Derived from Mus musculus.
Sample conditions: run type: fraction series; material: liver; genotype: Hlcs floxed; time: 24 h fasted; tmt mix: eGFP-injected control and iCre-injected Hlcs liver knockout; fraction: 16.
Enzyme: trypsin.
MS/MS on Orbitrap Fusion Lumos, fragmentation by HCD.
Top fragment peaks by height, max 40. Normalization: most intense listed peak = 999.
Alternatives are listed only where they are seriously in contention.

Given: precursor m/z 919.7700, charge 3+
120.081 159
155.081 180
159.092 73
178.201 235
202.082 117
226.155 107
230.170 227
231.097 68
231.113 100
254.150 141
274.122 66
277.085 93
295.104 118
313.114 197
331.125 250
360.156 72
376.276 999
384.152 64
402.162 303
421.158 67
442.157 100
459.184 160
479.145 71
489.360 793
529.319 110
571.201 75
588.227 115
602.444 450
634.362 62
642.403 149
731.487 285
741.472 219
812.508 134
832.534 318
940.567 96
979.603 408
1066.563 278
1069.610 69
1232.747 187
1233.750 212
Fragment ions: y1 = 376.276 | y2 = 489.360 | y3 = 602.444 | y6 = 979.603 | y5 = 832.534 | b4 = 402.162 | y4 = 731.487 | b3 = 331.125 | whole tag = 230.170 | y9 M+1 = 1233.750 | b3-H2O = 313.114 | y9 = 1232.747 | PG internal = 155.081 | b5 = 459.184 | imm F = 120.081 | PGV internal = 254.150 | SN internal = 202.082 | b6 = 588.227 | b5-NH3 = 442.157 | M[Oxidation]E internal = 277.085 | b6-NH3 = 571.201 | imm W = 159.092 | M[Oxidation]ESD internal = 479.145 | TE internal = 231.097 | C[Carbamidomethyl]LM[Oxidation] internal = 421.158 | C[Carbamidomethyl]L internal = 274.122 | b4-H2O = 384.152
Candidates, best first:
  [Acetyl]-SSNAGEWC[Carbamidomethyl]LM[Oxidation]ESDPGVFTELIK[TMT6plex], confident
PTMs: acetylation on the N-terminus, carbamidomethylation on C8, oxidation on M10 and a TMT 6/10/11-plex tag on K22
Monoisotopic mass: 2756.2876 Da
Mass error: +0.2 ppm
Intensity explained: 78%
Bond coverage: 11 of 21
From protein: Ubiquitin carboxyl-terminal hydrolase isozyme L5 (Uchl5, Q9WUP7)
Residues: 2-23
Organism: Mus musculus
Observed mass: 2756.288 Da
Order not fixed by the main ion series: S1-N3, W7-D13, P14-V16